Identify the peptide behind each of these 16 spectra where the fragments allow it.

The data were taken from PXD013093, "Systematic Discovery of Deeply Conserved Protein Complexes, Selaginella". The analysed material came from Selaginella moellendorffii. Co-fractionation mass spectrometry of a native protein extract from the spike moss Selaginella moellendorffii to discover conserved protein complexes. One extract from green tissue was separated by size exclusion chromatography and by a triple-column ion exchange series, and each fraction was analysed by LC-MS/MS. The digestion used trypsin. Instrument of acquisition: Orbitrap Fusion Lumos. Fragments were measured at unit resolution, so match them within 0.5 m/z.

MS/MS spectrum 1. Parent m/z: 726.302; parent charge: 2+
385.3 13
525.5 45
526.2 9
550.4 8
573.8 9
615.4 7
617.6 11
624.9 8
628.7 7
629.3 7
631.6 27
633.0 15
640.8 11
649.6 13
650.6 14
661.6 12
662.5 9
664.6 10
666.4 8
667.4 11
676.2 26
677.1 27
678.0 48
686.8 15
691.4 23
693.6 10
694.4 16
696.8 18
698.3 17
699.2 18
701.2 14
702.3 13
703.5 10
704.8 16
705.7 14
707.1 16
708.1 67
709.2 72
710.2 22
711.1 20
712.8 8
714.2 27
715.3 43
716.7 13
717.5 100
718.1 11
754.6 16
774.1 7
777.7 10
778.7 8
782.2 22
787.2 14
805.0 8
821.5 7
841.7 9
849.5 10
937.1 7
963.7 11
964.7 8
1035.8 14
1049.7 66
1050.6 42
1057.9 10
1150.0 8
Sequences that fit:
#1 ATTEPM[Oxidation]EEGDAER - 0.30
Assignments:
b(4)-H2O 385.3
y(9)++ 525.5
b(6)-H2O 629.3
y(6) 676.2
parent-H2O++ 717.5
y(9) 1049.7
y(9) iso1 1050.6

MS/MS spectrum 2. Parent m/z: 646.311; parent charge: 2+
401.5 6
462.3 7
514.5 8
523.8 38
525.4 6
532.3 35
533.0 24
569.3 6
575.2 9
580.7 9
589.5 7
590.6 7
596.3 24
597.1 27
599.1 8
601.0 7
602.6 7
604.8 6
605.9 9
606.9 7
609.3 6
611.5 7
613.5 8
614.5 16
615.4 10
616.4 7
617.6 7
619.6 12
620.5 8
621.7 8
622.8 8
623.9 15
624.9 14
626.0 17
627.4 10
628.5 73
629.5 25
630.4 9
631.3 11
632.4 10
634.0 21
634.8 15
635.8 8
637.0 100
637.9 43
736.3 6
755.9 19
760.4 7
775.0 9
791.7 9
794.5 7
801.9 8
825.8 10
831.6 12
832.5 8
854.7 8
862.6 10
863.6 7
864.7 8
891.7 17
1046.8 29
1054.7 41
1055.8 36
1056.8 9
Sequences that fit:
#1 NDTVTEGIADTR - 0.45
Assignments:
y(4) 462.3
y(5) 575.2
y(11)++ 589.5
parent-H2O++ 637.0
y(8) 862.6
y(8) iso1 863.6

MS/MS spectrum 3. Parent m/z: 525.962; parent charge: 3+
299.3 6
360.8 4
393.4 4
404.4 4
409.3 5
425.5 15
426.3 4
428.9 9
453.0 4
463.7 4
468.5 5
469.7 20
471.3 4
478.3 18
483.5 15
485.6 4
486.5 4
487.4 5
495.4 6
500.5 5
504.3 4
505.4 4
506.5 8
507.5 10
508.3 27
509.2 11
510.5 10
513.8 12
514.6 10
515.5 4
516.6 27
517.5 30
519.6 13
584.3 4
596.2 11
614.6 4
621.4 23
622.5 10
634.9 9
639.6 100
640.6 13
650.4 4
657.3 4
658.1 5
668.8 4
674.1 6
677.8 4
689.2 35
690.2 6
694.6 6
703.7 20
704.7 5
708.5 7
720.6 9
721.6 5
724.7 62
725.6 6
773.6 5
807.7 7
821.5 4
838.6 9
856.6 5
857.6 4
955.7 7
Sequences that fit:
#1 GAAVSFPILAIHHDK - 0.35
Assignments:
b(4) 299.3
b(9)++ 428.9
y(13)+++ 483.5
y(10)++ 596.2
y(11)++ 639.6
y(12)++ 689.2
y(6) 720.6
y(6) iso1 721.6
y(13)++ 724.7
b(9) 856.6

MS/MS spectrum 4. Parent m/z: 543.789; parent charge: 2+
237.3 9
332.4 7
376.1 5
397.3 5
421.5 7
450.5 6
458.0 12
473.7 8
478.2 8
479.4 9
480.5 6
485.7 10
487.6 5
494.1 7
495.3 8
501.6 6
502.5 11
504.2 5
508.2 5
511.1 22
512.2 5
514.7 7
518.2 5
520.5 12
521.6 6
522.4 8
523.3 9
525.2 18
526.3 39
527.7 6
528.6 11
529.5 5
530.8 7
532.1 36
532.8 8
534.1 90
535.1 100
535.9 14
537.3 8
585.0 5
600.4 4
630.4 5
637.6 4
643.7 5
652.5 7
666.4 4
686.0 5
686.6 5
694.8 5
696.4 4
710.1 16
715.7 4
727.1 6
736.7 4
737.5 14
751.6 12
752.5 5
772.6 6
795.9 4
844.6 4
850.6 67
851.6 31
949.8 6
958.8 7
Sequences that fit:
#1 HVLATDFQR - 0.75
Assignments:
b(2) 237.3
b(3)-H2O 332.4
b(4) 421.5
y(3) 450.5
b(5) 522.4
parent-H2O++ 535.1
b(6) 637.6
y(5) 666.4
y(6) 737.5
y(7) 850.6
y(7) iso1 851.6

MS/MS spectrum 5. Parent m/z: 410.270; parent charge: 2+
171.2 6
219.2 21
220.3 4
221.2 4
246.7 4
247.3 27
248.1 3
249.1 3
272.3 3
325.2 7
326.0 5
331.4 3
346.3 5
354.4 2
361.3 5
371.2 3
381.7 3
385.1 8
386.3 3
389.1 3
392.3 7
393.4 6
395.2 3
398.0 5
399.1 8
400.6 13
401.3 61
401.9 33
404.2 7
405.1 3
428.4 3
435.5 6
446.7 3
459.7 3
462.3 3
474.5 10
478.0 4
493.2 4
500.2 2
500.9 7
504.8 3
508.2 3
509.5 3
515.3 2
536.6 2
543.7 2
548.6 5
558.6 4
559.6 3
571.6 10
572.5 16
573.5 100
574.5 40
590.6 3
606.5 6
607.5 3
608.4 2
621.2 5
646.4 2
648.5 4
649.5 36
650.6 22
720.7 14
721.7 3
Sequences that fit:
#1 VFVILTK - 0.65
Assignments:
a(2) 219.2
b(2) 247.3
b(3) 346.3
y(3) 361.3
parent-H2O++ 401.3
y(4) 474.5
b(5) 572.5
y(5) 573.5
y(5) iso1 574.5
y(6) 720.7
y(6) iso1 721.7

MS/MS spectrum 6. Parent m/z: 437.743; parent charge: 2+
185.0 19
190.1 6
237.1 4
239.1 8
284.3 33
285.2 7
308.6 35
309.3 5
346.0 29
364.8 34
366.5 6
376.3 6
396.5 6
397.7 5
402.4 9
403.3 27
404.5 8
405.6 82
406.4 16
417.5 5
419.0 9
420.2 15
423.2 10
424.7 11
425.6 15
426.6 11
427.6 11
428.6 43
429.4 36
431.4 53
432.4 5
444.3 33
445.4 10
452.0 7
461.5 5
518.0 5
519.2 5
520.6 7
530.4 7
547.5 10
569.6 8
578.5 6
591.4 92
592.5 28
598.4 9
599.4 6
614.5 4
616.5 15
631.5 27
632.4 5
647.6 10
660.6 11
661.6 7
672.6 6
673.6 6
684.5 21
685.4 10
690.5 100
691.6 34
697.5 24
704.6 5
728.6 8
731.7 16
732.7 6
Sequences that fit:
#1 ALVFPGDR - 0.55
Assignments:
b(3) 284.3
y(6)++ 346.0
y(7)++ 402.4
parent-H2O++ 428.6
b(4) 431.4
b(4) iso1 432.4
y(4) 444.3
y(4) iso1 445.4
y(5) 591.4
y(5) iso1 592.5
y(6) 690.5
y(6) iso1 691.6

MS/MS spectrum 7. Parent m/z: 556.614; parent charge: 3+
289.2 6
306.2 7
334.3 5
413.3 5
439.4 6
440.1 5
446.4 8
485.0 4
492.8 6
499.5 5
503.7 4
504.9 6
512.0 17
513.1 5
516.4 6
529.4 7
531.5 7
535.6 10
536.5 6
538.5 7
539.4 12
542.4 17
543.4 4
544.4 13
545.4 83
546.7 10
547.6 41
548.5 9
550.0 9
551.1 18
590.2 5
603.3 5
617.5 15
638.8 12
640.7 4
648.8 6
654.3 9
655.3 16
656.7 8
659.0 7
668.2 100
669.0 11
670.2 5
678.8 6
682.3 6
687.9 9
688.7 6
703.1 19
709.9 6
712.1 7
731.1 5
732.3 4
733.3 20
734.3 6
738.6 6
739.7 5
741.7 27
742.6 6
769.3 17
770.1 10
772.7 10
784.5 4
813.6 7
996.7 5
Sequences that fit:
#1 WFTNIDHVLEHTR - 0.90
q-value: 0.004
Assignments:
a(2) 306.2
b(2) 334.3
y(3) 413.3
y(7)++ 446.4
y(4) 542.4
y(4) iso1 543.4
y(10)++ 617.5
y(5) 655.3
y(11)++ 668.2
b(11)-H2O++ 687.9
y(12)++ 741.7

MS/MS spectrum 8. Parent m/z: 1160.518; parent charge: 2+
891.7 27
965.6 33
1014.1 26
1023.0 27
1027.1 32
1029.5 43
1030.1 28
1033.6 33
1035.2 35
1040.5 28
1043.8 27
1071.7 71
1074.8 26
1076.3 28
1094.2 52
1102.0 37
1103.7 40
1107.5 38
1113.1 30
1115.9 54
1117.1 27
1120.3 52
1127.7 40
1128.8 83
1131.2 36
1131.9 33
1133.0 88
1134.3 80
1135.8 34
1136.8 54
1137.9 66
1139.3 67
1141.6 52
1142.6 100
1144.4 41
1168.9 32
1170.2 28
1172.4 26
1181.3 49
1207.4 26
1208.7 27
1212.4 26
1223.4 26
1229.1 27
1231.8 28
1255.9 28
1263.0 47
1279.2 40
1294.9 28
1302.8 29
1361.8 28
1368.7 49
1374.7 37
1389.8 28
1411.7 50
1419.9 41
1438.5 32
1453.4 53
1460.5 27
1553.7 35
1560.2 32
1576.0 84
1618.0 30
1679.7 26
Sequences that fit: no reliable match

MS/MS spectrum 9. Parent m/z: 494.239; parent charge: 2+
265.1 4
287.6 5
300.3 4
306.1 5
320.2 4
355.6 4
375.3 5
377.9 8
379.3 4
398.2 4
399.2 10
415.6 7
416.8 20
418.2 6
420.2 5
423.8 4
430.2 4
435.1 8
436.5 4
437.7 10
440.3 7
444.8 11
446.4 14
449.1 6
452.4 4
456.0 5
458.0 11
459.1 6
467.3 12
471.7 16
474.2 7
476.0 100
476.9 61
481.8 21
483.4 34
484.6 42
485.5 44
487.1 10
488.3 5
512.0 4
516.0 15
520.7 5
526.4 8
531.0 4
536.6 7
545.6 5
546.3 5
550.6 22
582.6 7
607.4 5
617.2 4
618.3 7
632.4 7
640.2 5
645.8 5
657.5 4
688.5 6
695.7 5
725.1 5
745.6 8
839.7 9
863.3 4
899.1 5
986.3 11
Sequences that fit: no reliable match

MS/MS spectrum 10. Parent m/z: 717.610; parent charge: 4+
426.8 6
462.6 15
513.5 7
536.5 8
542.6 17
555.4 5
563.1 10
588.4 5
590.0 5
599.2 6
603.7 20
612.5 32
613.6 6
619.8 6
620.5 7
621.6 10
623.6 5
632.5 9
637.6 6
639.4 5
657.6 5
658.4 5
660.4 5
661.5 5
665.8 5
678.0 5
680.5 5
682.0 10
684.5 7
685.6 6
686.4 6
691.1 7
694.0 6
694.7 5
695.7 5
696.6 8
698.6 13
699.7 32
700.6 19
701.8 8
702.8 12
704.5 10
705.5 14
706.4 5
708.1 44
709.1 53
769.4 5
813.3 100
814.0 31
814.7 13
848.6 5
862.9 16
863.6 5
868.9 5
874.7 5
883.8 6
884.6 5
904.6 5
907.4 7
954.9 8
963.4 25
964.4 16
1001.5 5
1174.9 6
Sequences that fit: unidentified

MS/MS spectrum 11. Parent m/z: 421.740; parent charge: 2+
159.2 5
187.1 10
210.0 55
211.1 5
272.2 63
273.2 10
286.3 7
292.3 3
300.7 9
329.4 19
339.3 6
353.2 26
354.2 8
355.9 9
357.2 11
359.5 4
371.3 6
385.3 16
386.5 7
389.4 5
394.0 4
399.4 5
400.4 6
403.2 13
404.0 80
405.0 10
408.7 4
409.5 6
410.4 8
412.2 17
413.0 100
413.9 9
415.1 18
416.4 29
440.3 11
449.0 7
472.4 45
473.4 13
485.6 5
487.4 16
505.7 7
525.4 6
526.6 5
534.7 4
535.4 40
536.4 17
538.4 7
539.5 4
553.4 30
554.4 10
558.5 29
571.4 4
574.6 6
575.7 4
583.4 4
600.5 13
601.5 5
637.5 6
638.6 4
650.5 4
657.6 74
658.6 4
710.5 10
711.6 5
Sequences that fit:
#1 ELQSLPR - 0.85
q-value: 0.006
Assignments:
y(2) 272.2
y(5)++ 300.7
b(3)-H2O 353.2
b(3) 371.3
y(3) 385.3
parent-H2O++ 413.0
b(4)-H2O 440.3
y(4) 472.4
y(4) iso1 473.4
b(5)-H2O 553.4
b(5) 571.4
y(5)-NH3 583.4
y(5) 600.5
y(5) iso1 601.5
b(6)-H2O 650.5

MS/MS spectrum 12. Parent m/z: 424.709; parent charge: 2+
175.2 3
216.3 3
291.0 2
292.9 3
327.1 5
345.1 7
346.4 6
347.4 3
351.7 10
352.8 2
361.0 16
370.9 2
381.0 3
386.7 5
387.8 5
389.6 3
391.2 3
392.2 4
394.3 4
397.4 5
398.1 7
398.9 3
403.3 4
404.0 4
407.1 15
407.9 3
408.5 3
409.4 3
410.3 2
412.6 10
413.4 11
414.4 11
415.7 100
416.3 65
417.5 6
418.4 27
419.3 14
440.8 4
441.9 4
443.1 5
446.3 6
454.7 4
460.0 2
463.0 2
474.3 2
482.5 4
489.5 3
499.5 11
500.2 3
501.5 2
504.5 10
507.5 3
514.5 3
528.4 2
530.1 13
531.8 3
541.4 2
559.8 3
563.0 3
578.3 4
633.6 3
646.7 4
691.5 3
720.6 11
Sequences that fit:
#1 GASETIDR - 0.50
Assignments:
y(1) 175.2
b(3) 216.3
b(4) 345.1
y(6)++ 361.0
y(3) 403.3
parent-H2O++ 415.7
a(5) 418.4
b(5) 446.3
y(4) 504.5
b(6)-H2O 541.4
y(6) 720.6

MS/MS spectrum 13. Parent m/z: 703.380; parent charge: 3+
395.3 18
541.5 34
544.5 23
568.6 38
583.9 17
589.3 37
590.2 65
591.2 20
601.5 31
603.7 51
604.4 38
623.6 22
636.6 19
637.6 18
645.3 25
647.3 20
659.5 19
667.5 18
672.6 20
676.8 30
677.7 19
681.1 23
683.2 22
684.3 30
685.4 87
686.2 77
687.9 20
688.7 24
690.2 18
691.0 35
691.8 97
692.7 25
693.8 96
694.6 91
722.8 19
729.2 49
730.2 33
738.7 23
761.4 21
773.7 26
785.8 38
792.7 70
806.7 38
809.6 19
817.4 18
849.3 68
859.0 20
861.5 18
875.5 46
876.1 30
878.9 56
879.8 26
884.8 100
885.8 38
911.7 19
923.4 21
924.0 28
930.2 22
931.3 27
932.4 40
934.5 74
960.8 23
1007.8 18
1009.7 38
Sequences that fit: unassigned

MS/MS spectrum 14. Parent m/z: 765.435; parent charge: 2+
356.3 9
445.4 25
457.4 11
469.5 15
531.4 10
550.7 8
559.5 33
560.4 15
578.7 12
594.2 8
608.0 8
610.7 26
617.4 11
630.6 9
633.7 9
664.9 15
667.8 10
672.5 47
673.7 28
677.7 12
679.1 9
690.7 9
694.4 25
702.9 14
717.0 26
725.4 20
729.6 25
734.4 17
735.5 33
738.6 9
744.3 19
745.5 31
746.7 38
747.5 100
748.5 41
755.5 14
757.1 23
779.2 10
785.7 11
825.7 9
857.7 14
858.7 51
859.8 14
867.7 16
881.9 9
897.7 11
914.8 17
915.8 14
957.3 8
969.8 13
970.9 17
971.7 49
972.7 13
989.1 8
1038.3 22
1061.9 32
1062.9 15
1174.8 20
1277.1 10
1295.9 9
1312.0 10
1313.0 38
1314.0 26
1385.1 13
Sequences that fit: unassigned

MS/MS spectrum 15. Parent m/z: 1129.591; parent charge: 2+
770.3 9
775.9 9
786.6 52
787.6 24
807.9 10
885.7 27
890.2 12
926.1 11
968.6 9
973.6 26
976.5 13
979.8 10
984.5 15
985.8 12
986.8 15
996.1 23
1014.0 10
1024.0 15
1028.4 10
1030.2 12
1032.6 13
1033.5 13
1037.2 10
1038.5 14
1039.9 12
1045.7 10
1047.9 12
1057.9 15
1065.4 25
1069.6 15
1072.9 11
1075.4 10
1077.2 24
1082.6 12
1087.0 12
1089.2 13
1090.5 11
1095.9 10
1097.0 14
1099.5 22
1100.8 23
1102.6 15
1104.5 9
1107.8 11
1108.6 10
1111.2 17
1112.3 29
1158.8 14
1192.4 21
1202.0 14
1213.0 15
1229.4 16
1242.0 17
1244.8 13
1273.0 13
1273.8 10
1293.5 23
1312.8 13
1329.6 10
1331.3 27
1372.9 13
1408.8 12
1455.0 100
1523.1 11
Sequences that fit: none found

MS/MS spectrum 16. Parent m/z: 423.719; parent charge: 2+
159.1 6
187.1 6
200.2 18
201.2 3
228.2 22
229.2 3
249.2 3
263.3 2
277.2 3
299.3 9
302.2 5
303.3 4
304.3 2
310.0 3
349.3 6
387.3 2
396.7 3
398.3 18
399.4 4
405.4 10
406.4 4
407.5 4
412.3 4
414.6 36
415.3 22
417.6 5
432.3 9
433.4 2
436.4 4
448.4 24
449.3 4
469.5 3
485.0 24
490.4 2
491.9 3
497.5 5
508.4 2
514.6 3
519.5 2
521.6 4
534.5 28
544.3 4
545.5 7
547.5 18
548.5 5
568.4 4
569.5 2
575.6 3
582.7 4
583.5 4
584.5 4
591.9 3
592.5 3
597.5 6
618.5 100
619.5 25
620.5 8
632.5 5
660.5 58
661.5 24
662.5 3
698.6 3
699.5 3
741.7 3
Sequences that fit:
#1 SVDIEAGR - 0.35
Assignments:
a(2) 159.1
b(2) 187.1
b(3) 302.2
y(3) 303.3
parent-H2O++ 414.6
y(4) 432.3
y(4) iso1 433.4
b(5) 544.3
y(5) 545.5
b(6)-H2O 597.5
y(6) 660.5
y(6) iso1 661.5